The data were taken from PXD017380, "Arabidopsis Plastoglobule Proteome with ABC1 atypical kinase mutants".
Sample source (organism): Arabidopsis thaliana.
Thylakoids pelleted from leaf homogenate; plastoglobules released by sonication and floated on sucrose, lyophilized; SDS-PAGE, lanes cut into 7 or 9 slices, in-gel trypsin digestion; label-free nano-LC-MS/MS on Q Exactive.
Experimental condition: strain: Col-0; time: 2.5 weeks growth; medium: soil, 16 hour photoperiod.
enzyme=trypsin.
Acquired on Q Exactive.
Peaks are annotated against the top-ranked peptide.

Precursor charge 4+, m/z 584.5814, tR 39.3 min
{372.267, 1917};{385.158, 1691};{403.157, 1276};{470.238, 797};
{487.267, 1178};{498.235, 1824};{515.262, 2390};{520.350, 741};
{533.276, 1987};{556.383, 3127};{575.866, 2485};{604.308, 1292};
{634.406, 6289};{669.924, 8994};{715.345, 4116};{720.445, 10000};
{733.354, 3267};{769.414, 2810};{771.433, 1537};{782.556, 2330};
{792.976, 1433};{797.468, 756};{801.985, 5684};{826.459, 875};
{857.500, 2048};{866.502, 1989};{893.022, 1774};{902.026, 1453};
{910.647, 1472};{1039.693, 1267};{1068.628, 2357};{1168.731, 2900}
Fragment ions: {"y3": 372.27, "b4-NH3": 403.16, "b5-H2O": 515.26, "y9²⁺": 520.35, "b5": 533.28, "y5": 556.38, "y10-H2O²⁺": 575.87, "b6": 604.31, "y11²⁺": 634.41, "y12²⁺": 669.92, "b7-H2O": 715.35, "y13²⁺": 720.45, "b7": 733.35, "y7": 782.56, "y14-H2O²⁺": 792.98, "y14²⁺": 801.99, "y15-H2O²⁺": 857.50, "y15²⁺": 866.50, "y16-H2O²⁺": 893.02, "y16²⁺": 902.03, "y8": 910.65, "y9": 1039.69, "y10": 1168.73}
Top hit: QFGSLAEYTAVEEKLLALKPK (confidence 99%)
Modified residues: none
Elemental formula: C108H175N25O32
Monoisotopic mass: 2334.2835 Da